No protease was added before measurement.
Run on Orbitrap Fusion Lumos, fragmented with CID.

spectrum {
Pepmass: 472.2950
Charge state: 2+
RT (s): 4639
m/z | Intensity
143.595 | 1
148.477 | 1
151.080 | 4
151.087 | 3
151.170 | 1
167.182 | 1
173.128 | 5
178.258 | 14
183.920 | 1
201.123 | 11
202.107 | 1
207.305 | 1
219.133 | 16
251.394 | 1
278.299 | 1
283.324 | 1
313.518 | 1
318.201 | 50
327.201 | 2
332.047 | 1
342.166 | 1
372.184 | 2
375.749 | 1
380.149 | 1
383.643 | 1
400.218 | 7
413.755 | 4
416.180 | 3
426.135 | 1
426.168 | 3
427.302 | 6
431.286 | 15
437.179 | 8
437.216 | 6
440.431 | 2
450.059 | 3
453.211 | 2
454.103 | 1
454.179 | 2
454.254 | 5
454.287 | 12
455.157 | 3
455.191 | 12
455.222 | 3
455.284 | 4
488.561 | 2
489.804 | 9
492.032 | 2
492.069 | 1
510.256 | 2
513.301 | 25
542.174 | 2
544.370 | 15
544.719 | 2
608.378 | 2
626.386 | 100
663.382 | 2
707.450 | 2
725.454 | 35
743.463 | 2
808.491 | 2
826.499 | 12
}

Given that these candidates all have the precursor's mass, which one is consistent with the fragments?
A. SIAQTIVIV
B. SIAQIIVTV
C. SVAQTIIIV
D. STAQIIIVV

B; SIAQIIVTV. Series b and y, matched ions: 5 for A, 11 for B, 1 for C and 1 for D.

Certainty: 99%
Assignments:
y2	219.133
y3	318.201
y4	431.286
y5	544.370
y7	743.463
b2	201.123
b4	400.218
b5	513.301
b6	626.386
b7	725.454
b8	826.499
b6-H2O	608.378
b7-H2O	707.450
b8-H2O	808.491
a2	173.128